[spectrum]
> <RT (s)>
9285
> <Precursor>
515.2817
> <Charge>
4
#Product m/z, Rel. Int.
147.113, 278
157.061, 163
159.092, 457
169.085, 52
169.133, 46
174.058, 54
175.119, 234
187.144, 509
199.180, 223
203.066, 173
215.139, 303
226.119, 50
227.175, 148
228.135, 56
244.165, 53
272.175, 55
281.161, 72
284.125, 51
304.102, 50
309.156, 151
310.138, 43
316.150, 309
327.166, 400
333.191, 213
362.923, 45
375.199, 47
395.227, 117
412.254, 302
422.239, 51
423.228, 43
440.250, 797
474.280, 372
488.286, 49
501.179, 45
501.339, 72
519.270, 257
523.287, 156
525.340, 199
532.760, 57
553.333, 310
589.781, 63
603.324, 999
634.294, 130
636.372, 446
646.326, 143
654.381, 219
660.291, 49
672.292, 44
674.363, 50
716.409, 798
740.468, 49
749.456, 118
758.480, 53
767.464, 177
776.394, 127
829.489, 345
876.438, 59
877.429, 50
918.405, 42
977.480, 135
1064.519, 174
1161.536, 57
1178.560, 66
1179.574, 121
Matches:
- (+26)-KGDILTLLNSTNKDWWK, 0.90
Calculated monoisotopic mass: 2057.0946 Da; Mass error: +1.5 ppm; Bond coverage: 13 of 16; Source protein: Spectrin alpha chain, non-erythrocytic 1 (Sptan1, P16546); Residues: 990-1006
Interpreted peaks: 440.250 [b4+]; 187.144 [LT-CO internal]; 159.092 [imm. W]; 636.372 [b6-H2O+]; 327.166 [b3+]; 553.333 [b5+]; 215.139 [LT internal]; 412.254 [a4+]; 147.113 [y1+]; 519.270 [y3+]; 199.180 [IL-CO internal]; 654.381 [b6+]; 333.191 [y2+]; 525.340 [a5+]; 767.464 [b7+]; 1064.519 [y8+]; 309.156 [b3-H2O+]; 227.175 [IL internal]; 646.326 [y10++]; 977.480 [y7+]; 634.294 [y4+]; 749.456 [b7-H2O+]; 1178.560 [y9+]; 589.781 [y9++]; 876.438 [y6+]; 1161.536 [y9-NH3+]; 532.760 [y8++]; 228.135 [LN internal]; 422.239 [b4-H2O+]; 310.138 [b3-NH3+]; 423.228 [b4-NH3+]

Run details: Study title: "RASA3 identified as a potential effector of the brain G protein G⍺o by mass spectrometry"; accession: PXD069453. Organism: Mus musculus. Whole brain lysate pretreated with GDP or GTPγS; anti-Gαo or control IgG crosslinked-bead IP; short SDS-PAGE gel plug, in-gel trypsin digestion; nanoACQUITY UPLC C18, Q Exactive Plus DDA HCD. The digesting enzyme was trypsin. Fragmentation was carried out by HCD, with Q Exactive Plus as the instrument.